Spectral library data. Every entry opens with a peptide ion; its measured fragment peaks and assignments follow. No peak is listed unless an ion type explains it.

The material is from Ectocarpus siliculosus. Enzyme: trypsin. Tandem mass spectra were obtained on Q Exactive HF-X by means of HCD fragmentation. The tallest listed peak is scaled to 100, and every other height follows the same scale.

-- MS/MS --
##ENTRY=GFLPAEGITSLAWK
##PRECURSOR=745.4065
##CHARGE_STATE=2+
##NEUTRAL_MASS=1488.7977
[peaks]
120.081:91 "imm. F"
129.102:51 "y1-H2O"
130.087:12 "y1-NH3"
141.102:31 "int(PA-CO)"
147.113:31 "y1"
159.093:14 "imm. W"
169.097:47 "int(PA)"
173.129:10 "int(SL-CO)"
177.103:38 "a2"
201.089:8 "int(AE)"
201.124:15 "int(SL)"
205.097:80 "b2"
298.140:27 "int(PAE)"
318.183:13 "b3"
333.193:21 "y2"
355.163:13 "int(PAEG)"
404.231:9 "y3"
468.245:12 "int(PAEGI)"
586.819:100 "y11++"
604.345:12 "y5"
643.363:15 "y12++"
705.390:28 "y6"
875.502:32 "y8"
1004.540:39 "y9"
1075.579:34 "y10"
1172.631:77 "y11"
Conf.: confident

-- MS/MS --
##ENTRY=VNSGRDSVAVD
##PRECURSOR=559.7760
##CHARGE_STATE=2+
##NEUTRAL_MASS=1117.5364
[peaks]
112.087:7 "imm. R-NH3"
134.045:16 "y1"
197.092:6 "b2-NH3"
214.119:13 "b2"
233.113:41 "y2"
716.340:11 "b7"
815.402:25 "b8"
858.444:20 "a9"
869.412:8 "b9-NH3"
886.439:100 "b9"
905.435:14 "y9"
985.504:5 "b10"
Conf.: confident